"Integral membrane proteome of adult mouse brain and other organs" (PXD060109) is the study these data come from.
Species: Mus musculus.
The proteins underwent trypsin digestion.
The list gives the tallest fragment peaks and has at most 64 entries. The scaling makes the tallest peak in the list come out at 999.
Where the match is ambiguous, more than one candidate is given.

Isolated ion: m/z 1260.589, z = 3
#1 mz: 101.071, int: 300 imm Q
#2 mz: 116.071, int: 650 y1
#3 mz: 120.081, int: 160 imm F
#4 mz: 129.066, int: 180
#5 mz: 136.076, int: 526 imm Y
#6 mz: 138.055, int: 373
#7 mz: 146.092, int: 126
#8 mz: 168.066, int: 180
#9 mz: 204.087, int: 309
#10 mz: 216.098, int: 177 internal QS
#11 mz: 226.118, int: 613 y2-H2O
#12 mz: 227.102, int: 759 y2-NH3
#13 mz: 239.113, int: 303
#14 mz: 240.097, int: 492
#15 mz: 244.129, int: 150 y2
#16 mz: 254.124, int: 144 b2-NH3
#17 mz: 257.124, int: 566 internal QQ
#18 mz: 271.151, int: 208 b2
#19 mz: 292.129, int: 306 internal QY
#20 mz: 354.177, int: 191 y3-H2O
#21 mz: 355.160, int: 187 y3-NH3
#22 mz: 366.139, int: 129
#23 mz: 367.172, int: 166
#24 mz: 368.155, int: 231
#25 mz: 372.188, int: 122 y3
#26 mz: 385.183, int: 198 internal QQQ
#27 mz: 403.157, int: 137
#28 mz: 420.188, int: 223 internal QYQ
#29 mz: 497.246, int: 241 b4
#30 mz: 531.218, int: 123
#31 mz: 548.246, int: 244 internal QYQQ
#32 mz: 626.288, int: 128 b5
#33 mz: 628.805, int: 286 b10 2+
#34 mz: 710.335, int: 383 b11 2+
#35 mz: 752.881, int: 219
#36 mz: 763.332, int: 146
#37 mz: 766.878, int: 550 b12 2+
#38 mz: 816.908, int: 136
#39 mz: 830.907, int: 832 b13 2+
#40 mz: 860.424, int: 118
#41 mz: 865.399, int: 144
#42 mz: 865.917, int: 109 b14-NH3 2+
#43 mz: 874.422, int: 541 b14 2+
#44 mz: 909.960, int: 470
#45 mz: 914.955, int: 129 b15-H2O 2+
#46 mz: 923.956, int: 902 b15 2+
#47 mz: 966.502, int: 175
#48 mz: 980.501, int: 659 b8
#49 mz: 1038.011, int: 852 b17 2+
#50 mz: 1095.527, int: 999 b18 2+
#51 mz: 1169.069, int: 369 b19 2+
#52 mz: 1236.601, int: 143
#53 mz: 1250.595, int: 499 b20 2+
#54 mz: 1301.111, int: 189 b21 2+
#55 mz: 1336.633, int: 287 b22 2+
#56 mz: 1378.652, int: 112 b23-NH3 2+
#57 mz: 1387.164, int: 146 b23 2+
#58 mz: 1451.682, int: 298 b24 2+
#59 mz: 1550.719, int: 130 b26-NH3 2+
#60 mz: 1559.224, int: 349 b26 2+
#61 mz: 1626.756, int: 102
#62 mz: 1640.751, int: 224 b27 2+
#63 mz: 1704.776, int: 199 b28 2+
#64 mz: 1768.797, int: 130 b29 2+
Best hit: NRPEERPTFEYIQSVLDDFYTATESQYQQQP [0.99]
PTMs: none
Calculated monoisotopic mass: 3778.7387 Da
Matched intensity: 78%
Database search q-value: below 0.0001
From protein: Tyrosine-protein kinase HCK (Hck, P08103)
Protein positions: 494-524
Organism: Mus musculus
Precursor neutral mass: 3778.745 Da